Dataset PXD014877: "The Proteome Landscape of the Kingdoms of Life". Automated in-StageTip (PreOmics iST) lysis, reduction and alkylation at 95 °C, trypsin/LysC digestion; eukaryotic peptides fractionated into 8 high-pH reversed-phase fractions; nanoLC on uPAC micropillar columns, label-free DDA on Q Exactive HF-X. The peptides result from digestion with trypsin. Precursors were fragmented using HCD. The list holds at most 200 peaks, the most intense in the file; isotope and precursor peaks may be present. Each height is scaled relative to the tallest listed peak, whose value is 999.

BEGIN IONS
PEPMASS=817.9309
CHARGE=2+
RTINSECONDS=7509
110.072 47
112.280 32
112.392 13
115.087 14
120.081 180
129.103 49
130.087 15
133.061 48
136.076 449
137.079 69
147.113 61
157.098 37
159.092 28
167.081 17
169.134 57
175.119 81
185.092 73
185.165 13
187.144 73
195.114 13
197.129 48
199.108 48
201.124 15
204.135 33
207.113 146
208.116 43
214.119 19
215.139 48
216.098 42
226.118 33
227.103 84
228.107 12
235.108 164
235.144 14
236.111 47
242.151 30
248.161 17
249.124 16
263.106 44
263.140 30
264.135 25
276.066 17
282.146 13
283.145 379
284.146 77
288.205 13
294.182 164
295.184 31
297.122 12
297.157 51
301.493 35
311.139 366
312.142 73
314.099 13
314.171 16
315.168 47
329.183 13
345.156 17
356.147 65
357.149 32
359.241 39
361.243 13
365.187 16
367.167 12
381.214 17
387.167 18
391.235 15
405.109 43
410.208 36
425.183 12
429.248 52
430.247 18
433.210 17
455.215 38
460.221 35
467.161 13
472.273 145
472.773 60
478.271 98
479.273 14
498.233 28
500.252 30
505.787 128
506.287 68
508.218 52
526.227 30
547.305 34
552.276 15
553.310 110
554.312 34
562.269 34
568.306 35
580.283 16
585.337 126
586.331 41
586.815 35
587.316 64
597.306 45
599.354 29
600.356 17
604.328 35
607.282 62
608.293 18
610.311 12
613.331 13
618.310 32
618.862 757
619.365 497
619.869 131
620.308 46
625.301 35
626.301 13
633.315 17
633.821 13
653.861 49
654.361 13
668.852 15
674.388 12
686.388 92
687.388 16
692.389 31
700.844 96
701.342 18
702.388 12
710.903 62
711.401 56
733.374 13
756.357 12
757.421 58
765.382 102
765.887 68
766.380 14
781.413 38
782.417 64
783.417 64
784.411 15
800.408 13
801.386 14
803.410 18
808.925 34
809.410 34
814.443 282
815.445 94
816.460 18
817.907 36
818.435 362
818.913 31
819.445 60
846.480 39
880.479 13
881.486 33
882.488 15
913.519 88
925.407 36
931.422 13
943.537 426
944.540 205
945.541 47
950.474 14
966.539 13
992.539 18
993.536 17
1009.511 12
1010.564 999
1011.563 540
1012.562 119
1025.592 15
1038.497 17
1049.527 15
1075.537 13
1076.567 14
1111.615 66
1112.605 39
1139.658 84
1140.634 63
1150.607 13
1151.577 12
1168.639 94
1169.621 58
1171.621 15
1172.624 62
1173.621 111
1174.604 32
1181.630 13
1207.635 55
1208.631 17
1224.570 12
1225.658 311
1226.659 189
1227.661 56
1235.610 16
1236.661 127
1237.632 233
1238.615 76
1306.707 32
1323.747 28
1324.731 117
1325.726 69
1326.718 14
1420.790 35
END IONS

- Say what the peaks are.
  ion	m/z
y1 +R	175.12
y2 +L	288.21
y3 +A	359.24
y5 +PE	585.34
y6 +T	686.39
y7 +A	757.42
y8 +G	814.44
y9 +V	913.52
y10 +P	1010.56
y10^2	505.79
y11 +T	1111.62
y12 +G	1168.64
y13 +G	1225.66
y13^2	613.33
y14 +V	1324.73
b2 +FY	311.14
b3 +V	410.21
b6 +GGT	625.30
y5-17	568.31
y11-18^2	547.31
y13-18	1207.64
y13-18^2	604.33
y14-18	1306.71
y14-18^2	653.86
b6-18	607.28
b8-18	803.41
a2	283.15
a6	597.31
precursor-18^2	808.93
precursor-17^2	809.41
VG-28 internal	129.10
VG internal	157.10
PV-28 internal	169.13
PV internal	197.13
TP internal	199.11
VGG internal	214.12
GGT internal	216.10
PE internal	227.10
YV-28 internal	235.14
YV internal	263.14
EAL internal	314.17
VGGT internal	315.17
VGAT internal	329.18
immonium F	120.08
immonium Y	136.08
immonium Y 13C	137.08
PE internal 13C	228.11
a2 13C	284.15
b2 13C	312.14
y10^2 13C	506.29
b6 13C	626.30
y14-18^2 13C	654.36
y6 13C	687.39
y8 13C	815.45
y10 13C	1011.56
y10 13C2	1012.56
y13-18 13C	1208.63
y13 13C	1226.66
y13 13C2	1227.66
y14 13C	1325.73

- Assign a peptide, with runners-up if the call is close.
  FYVGGTPVGATPEALR (confidence 99%)